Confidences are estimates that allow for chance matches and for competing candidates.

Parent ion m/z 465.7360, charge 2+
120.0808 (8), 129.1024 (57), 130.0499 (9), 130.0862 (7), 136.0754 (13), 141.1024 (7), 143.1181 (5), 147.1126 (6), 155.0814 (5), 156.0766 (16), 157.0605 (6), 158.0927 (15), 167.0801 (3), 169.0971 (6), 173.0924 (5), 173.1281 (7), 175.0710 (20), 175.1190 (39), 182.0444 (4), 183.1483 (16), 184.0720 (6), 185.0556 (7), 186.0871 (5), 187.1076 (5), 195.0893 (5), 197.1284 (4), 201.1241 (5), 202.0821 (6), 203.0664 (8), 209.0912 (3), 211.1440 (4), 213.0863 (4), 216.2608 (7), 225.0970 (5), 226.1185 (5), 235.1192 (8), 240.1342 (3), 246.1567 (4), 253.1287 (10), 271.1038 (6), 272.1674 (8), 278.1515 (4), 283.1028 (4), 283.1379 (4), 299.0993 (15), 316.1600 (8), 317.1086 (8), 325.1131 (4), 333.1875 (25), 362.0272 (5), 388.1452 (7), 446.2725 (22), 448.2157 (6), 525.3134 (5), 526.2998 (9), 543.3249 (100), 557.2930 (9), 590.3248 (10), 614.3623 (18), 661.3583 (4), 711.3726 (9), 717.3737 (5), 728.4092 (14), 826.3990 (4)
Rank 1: DSNAPIGTR - 99%
Modifications: none; Chemical formula: C37H63N13O15; Precursor mass error: +0.8 ppm; Bonds covered: 6 of 8; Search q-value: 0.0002; Source protein: Glucose-repressible gene protein (ALT_7230, A0AAN5YLY5); Observed mass: 929.457 Da; Residues the ladder does not order: D1-S2, G7-T8
Peaks accounted for: 141.1024 -> int. AP-CO; 158.0927 -> y1-NH3; 169.0971 -> int. AP; 175.0710 -> a2; 175.1190 -> y1; 183.1483 -> int. PI-CO; 184.0720 -> int. SN-H2O; 185.0556 -> b2-H2O; 186.0871 -> int. NA; 202.0821 -> int. SN; 203.0664 -> b2; 211.1440 -> int. PI; 272.1674 -> y5^2; 283.1379 -> int. NAP; 299.0993 -> b3-H2O; 316.1600 -> y3-NH3; 317.1086 -> b3; 333.1875 -> y3; 388.1452 -> b4; 446.2725 -> y4; 525.3134 -> y5-H2O; 526.2998 -> y5-NH3; 543.3249 -> y5; 614.3623 -> y6; 711.3726 -> y7-NH3; 728.4092 -> y7

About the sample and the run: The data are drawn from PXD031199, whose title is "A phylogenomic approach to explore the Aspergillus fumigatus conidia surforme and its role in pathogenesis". Sample details: material: conidial surface peptides (trypsin shaving); medium: potato dextrose agar. Protease for the digest: trypsin. MS instrument: Q Exactive HF.